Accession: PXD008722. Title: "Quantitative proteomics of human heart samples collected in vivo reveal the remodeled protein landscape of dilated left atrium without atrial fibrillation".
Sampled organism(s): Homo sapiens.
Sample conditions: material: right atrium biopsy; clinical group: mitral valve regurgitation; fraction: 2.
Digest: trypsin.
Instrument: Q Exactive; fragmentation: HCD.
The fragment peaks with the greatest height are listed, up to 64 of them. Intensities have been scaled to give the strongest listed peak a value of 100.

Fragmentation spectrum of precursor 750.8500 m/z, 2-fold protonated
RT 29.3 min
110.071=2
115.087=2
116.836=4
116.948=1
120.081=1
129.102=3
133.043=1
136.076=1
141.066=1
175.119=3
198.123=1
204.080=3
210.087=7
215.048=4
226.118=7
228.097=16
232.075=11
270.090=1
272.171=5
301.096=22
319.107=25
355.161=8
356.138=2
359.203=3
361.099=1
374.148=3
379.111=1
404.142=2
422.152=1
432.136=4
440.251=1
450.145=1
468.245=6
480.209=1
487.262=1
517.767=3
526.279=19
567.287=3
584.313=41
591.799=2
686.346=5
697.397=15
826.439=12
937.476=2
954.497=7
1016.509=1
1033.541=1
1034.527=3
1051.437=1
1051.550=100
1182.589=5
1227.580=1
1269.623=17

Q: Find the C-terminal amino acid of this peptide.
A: Arginine, symbol R.

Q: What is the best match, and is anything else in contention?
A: AC(cam)SMPQELPQSPR, probability 99%

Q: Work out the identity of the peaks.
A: 1051.550 y9; 584.313 y5; 319.107 b3; 301.096 b3-H2O; 526.279 y9²⁺; 1269.623 y11; 697.397 y6; 826.439 y7; 232.075 b2; 355.161 internal PQE; 226.118 internal PQ; 954.497 y8; 468.245 internal PQEL; 1182.589 y10; 272.171 y2; 432.136 b4-H2O; 359.203 y3; 517.767 y9-NH3²⁺; 204.080 a2; 567.287 y5-NH3; 175.119 y1; 1034.527 y9-NH3; 937.476 y8-NH3; 591.799 y10²⁺; 133.043 C(cam) immonium; 198.123 internal PQ-CO; 361.099 internal C(cam)SM-H2O; 450.145 b4; 487.262 y4; 1033.541 y9-H2O; 422.152 a4; 379.111 internal C(cam)SM

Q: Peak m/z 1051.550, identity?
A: mz=1051.550; ion=y9; description=the last 9 residues (PQELPQSPR), charge 1+

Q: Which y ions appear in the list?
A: y1, y2, y3, y4, y5, y6, y7, y8, y9, y10 and y11.

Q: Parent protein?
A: Ubiquitin carboxyl-terminal hydrolase MINDY-1 (MINDY1, Q8N5J2), residues 93 to 105.